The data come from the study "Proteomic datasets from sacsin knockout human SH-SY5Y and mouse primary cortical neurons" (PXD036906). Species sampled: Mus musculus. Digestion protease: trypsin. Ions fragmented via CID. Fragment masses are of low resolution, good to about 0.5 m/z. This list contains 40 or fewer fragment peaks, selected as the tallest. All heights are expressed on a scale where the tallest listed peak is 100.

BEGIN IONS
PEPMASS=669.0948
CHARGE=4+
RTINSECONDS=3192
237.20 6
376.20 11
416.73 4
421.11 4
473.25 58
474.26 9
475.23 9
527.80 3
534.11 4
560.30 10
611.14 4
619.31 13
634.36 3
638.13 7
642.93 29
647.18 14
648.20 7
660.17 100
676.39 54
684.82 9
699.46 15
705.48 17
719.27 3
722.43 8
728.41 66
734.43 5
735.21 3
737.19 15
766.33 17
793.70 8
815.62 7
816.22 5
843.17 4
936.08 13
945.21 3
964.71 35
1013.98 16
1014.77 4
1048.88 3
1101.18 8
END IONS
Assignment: [TMT6plex]-MSESAPLPETHQFGEGVSSPK[TMT6plex]
Confidence in the match: very high, 99%
PTMs: a TMT 6/10/11-plex tag on the N-terminus and a TMT 6/10/11-plex tag on K21; Formula: C111[13C]8H187N27[15N]2O38S; Calculated monoisotopic mass: 2672.3522 Da; Matched intensity: 45%; Bonds covered: 9 of 20; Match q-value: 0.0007; Protein match: Neurosecretory protein VGF (Vgf, Q0VGU4); Residues: 238-258; Precursor neutral mass: 2672.350 Da; Order not shown by the fragments: M1-P8, E9-H11, Q12-F13, G14-E15
Identified fragments: 237.20 = y2++; 376.20 = y1; 473.25 = y2; 474.26 = y2 isotope; 560.30 = y3; 647.18 = y4 or y16+++; 705.48 = b11++; 728.41 = y5-H2O; 816.22 = y13++; 843.17 = b13++; 936.08 = b15++; 964.71 = b16++; 1013.98 = b17++; 1101.18 = b19++